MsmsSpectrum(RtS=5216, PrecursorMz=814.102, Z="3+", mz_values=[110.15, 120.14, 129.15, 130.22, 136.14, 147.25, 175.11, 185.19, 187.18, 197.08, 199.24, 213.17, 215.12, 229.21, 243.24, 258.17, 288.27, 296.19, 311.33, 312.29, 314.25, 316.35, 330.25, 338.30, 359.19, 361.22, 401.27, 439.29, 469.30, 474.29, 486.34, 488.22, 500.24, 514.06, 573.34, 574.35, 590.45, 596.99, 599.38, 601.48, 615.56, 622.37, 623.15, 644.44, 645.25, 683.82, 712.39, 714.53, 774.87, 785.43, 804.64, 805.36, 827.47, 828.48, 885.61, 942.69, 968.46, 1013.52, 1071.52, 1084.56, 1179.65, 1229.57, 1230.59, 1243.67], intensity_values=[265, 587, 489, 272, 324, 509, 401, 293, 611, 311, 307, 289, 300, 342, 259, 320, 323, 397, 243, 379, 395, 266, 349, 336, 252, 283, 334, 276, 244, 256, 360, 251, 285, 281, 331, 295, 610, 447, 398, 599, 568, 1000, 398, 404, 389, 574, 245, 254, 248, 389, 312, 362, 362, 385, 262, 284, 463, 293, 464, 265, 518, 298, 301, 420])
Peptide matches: {"LVDM(+15.99)PNVVEAIPGM(+15.99)NNITVILR": "confident"}
Formula: C106H182N28O33S2; Theoretical neutral mass: 2439.2866 Da; Bond coverage: 12 of 21; Order not fixed by the main ion series: L1-V2, D3-V7, V8-E9, P12-M14, N16-I17
Annotation: y1 = 175.11 | y2 = 288.27 | y3 = 401.27 | y4 = 500.24 | y5 = 601.48 | y7 = 828.48 | y8 = 942.69 | y11 = 1243.67 | y11++ = 622.37 | b2 = 213.17 | b7 = 785.43 | b9 = 1013.52 | b10 = 1084.56 | b11++ = 599.38 | b11-H2O++ = 590.45 | a2 = 185.19 | y6 or y13++ = 714.53

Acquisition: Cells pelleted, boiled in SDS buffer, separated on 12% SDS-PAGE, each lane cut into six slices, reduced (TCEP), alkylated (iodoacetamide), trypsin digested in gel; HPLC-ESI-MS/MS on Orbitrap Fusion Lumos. The digestion used trypsin. Spectrometer: Orbitrap Fusion Lumos. Low-resolution MS/MS; allow 0.5 m/z on fragment masses.